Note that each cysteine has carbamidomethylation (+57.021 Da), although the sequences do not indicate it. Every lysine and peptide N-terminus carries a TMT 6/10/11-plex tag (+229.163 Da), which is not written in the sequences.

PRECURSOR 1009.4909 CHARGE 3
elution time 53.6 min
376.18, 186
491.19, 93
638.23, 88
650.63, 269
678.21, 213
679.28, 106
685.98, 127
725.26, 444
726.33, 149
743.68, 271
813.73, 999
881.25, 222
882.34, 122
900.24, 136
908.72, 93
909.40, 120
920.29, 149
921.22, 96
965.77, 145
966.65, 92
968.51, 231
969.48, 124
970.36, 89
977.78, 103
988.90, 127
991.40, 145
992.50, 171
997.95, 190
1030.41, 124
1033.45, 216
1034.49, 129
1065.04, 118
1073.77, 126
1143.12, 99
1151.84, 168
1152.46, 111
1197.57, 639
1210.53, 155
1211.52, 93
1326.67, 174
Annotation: 376.18 [y1], 491.19 [y2], 638.23 [y3], 678.21 [b3], 679.28 [b3 iso1], 685.98 [b9++], 725.26 [y4], 726.33 [y4 iso1], 881.25 [y6], 882.34 [y6 iso1], 909.40 [b13++], 965.77 [b14++], 968.51 [y7], 969.48 [y7 iso1], 997.95 [y16++], 1030.41 [b15++], 1033.45 [b6], 1034.49 [b6 iso1], 1073.77 [b16++], 1151.84 [b18++], 1152.46 [b7-H2O], 1210.53 [y9], 1211.52 [y9 iso1]
What it could be: {"WFDNQIHEADTTENQSGVSFDK": "99%"}
Mods: only the fixed ones
Molecular formula: C127[13C]8H198N32[15N]2O45
Cleavages seen: 11 of 21
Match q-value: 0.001
Protein's organism: Homo sapiens

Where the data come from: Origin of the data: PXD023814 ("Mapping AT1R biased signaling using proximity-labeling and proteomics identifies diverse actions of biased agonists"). The sample originates from Homo sapiens. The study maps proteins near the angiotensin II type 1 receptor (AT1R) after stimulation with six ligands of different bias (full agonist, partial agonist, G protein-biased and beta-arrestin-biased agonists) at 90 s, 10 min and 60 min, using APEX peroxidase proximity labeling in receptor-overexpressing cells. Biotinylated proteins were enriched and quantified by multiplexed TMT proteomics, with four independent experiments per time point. The sample: material: cells (streptavidin-enriched proximity-labeled proteins); genotype: doxycycline-inducible AT1R-APEX overexpression; extract: biotin-streptavidin enrichment; method: TMT multiplexed labeling, Orbitrap. The proteins underwent trypsin digestion. Fragmentation = CID. The fragment scans are low resolution (about ±0.5 m/z).